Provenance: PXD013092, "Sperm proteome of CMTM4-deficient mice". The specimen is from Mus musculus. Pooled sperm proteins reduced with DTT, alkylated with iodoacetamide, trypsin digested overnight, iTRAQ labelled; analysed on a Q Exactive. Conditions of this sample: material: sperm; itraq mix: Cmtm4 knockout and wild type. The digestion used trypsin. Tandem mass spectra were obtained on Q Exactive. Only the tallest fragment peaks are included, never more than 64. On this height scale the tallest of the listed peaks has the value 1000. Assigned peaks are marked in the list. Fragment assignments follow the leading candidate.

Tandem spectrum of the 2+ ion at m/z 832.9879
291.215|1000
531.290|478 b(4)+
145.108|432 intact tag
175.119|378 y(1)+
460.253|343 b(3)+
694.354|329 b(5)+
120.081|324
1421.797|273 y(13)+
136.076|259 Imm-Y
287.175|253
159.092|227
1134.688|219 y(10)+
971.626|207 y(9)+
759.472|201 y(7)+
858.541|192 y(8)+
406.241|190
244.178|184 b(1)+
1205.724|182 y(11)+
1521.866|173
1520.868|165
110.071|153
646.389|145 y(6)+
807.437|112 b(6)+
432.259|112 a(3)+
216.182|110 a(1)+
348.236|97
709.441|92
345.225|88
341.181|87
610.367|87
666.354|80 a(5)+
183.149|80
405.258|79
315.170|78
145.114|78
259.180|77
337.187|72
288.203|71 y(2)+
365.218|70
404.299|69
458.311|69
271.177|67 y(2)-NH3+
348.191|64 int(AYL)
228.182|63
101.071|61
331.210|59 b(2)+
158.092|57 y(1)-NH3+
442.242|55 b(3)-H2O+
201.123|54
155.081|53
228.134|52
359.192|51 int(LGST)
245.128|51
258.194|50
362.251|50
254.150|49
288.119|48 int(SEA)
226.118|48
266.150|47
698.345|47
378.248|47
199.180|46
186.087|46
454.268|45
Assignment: (itraq4)-VSEAYLVLGSTILR
P(correct): 99%
Other contenders: n/a
Elemental formula: C73[13C]3H129N18[15N]O22
Monoisotopic mass: 1663.9631 Da
Precursor mass error: -1.1 ppm
Explained intensity: 52%
Bond coverage: 10 of 13
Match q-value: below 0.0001
Measured neutral mass: 1663.961 Da
Order taken from the database: G9-I12